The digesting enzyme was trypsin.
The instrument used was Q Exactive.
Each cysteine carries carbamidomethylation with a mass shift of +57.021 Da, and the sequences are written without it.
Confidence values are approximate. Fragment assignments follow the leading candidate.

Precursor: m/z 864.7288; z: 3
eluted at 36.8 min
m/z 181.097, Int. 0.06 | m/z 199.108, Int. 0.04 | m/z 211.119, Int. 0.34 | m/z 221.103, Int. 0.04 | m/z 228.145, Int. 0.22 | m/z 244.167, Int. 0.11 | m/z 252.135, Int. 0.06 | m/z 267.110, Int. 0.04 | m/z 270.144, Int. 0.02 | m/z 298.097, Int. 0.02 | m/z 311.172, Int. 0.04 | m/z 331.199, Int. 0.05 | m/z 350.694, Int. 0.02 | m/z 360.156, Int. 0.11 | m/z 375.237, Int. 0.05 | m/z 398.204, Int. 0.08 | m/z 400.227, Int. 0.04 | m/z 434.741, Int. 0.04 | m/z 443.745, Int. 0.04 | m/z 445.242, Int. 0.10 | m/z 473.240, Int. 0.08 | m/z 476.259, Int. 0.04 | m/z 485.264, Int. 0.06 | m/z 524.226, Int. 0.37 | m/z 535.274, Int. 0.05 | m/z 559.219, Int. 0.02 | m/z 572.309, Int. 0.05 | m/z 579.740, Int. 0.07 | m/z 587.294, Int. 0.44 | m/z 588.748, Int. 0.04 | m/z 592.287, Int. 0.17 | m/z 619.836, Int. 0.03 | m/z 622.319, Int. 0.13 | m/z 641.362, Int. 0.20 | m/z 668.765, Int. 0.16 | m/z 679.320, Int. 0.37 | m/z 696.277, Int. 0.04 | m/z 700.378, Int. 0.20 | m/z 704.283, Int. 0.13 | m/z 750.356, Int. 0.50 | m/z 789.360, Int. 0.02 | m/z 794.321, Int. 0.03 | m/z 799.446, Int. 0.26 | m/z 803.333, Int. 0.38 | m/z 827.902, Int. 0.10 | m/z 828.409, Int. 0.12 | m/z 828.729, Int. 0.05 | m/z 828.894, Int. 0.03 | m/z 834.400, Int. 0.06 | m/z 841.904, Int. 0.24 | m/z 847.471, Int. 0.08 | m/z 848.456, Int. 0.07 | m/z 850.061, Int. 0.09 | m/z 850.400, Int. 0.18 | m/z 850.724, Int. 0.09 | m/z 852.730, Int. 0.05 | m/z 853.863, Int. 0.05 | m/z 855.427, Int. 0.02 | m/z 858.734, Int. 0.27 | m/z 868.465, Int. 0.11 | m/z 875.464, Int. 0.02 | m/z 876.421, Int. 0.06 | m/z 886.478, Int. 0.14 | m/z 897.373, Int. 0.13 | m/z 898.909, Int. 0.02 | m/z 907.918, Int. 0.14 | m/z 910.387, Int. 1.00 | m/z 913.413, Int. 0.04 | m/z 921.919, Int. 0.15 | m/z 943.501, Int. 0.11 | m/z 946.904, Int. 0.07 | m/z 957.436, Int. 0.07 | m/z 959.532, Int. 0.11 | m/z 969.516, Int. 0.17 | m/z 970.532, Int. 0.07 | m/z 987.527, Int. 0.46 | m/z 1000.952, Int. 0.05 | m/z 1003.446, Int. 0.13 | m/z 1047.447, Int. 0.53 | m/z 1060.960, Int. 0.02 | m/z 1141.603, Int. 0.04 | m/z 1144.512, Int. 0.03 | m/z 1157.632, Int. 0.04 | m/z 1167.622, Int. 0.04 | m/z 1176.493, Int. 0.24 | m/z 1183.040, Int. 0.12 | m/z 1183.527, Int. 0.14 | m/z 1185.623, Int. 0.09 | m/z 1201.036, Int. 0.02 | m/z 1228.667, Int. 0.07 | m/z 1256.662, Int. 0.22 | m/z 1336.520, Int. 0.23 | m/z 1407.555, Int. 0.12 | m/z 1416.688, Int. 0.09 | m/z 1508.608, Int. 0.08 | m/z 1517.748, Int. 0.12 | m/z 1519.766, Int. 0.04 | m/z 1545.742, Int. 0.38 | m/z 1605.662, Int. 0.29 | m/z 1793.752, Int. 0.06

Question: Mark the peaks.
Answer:
181.097,int TP-H2O
199.108,int TP
211.119,b2-NH3
228.145,b2
252.135,int PTA-H2O
267.110,int EH
270.144,int PTA
298.097,int HC
350.694,b6 2+
360.156,int PFD
375.237,y3
400.227,b7 2+
434.741,b8-H2O 2+
443.745,b8 2+
473.240,int PFDL
485.264,b9-H2O 2+
524.226,y9 2+
559.219,int PTACE
572.309,int PFDLV
579.740,y10-H2O 2+
587.294,b5
588.748,y10 2+
592.287,y5
619.836,b12-H2O 2+
668.765,y11 2+
679.320,y6
696.277,int PTACEH
700.378,b6
704.283,y12 2+
750.356,y7
794.321,y14-H2O 2+
799.446,b7
803.333,y14 2+
841.904,b15 2+
853.863,y15 2+
858.734,precursor-H2O 3+
868.465,b8-H2O
886.478,b8
897.373,y16 2+
910.387,y8
913.413,b16-NH3 2+
921.919,b16 2+
946.904,y17 2+
957.436,b17 2+
959.532,a9
969.516,b9-H2O
987.527,b9
1000.952,b18 2+
1003.446,y18 2+
1047.447,y9
1060.960,y19 2+
1157.632,a11
1167.622,b11-H2O
1176.493,y10
1185.623,b11
1201.036,b22-NH3 2+
1228.667,a12
1256.662,b12
1336.520,y11
1407.555,y12
1416.688,b13
1508.608,y13
1517.748,a14
1545.742,b14
1605.662,y14
1793.752,y16

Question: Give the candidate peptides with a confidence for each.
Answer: ARPFDLVSTPTACEHCASGCSLR [secure, 99%]

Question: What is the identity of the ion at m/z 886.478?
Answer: At m/z 886.478 the ion is b8, which denotes the first 8 residues (ARPFDLVS), charge 1+.

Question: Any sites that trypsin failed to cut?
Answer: No, none.

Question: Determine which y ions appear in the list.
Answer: y3, y5, y6, y7, y8, y9, y10, y11, y12, y13, y14, y15, y16, y17, y18 and y19.